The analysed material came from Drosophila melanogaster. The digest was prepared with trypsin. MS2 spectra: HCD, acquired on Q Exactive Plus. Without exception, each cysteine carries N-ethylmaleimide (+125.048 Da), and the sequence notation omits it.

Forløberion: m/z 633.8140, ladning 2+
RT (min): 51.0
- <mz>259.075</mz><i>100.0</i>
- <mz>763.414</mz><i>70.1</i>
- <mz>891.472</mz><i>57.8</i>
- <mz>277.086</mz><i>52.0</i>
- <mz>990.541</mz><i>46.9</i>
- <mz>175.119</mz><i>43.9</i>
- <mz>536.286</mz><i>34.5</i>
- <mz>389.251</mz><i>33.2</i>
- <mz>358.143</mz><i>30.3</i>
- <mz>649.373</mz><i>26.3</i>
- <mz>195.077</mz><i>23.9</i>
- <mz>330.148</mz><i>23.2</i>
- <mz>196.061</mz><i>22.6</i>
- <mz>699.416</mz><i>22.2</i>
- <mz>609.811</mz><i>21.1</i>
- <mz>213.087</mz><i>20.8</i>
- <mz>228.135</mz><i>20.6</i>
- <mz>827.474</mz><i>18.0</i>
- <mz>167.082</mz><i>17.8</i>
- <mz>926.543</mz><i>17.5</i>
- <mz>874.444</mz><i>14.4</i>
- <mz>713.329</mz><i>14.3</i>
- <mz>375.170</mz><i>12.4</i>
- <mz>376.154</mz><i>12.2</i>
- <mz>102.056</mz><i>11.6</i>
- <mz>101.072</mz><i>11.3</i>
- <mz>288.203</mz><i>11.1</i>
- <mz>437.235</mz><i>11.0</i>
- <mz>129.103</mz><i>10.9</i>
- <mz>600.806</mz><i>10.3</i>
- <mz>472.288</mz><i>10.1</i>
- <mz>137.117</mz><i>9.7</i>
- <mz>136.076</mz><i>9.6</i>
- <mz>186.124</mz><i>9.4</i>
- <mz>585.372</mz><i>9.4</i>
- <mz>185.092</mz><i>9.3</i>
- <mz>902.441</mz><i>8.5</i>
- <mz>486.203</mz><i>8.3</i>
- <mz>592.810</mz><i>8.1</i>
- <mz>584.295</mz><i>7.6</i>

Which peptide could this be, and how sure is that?
EM[Oxidation]VQNLM[Oxidation]TIR
Posterior probability: 99%
Runners-up: none

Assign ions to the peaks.
- 101.07: Q immonium
- 102.06: a1
- 175.12: y1
- 213.09: b2-CH4SO
- 228.14: internal VQ
- 259.08: b2-H2O
- 277.09: b2
- 288.20: y2
- 358.14: b3-H2O
- 375.17: internal M[Oxidation]VQ
- 376.15: b3
- 389.25: y3
- 437.24: y7-H2O^2
- 472.29: y4-CH4SO
- 486.20: b4-H2O
- 536.29: y4
- 585.37: y5-CH4SO
- 649.37: y5
- 699.42: y6-CH4SO
- 713.33: b6-H2O
- 763.41: y6
- 827.47: y7-CH4SO
- 874.44: y7-NH3
- 891.47: y7
- 926.54: y8-CH4SO
- 990.54: y8

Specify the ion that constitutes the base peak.
That's b2-H2O at m/z 259.075, in other words the first 2 residues (EM), charge 1+ after loss of water.

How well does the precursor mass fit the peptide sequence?
Error in ppm: +2.1 (calculated m/z 633.8127).